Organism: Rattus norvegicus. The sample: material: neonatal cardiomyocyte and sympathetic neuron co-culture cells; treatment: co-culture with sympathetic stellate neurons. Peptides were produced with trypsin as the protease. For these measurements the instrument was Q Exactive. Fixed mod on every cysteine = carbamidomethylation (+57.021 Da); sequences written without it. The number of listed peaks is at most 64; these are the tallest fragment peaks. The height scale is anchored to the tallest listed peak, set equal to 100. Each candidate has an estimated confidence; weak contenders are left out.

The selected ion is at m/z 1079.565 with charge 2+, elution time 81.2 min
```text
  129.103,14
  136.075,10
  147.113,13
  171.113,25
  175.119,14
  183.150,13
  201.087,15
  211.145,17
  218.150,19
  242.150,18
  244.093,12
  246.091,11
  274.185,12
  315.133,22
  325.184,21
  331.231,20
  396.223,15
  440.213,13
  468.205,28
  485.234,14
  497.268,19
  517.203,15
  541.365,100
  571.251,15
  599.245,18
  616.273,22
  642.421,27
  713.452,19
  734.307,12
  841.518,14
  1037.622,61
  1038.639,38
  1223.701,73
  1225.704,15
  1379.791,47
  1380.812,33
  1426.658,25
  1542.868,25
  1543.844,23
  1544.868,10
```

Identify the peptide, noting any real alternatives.
VAAENMYGVGEPVQATPIIAK (99%)

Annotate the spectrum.
147.113	y1
218.150	y2
331.231	y3
541.365	y5
642.421	y6
713.452	y7
841.518	y8
1037.622	y10
1223.701	y12
1379.791	y14
1542.868	y15
171.113	b2
242.150	b3
485.234	b5
616.273	b6
129.103	y1-18
468.205	b5-17
599.245	b6-17
183.150	int PI-28
201.087	int AE
211.145	int PI
244.093	int EN
246.091	int NM
325.184	int PVQ
396.223	int PVQA
497.268	int PVQAT
136.075	imm(Y)

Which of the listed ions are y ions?
y1, y2, y3, y5, y6, y7, y8, y10, y12, y14 and y15.

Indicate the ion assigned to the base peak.
The m/z 541.365 peak is y5, meaning the last 5 residues (PIIAK), charge 1+.

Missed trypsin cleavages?
None.

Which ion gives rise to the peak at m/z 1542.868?
m/z 1542.868 is labelled y15, which refers to the last 15 residues (YGVGEPVQATPIIAK), charge 1+.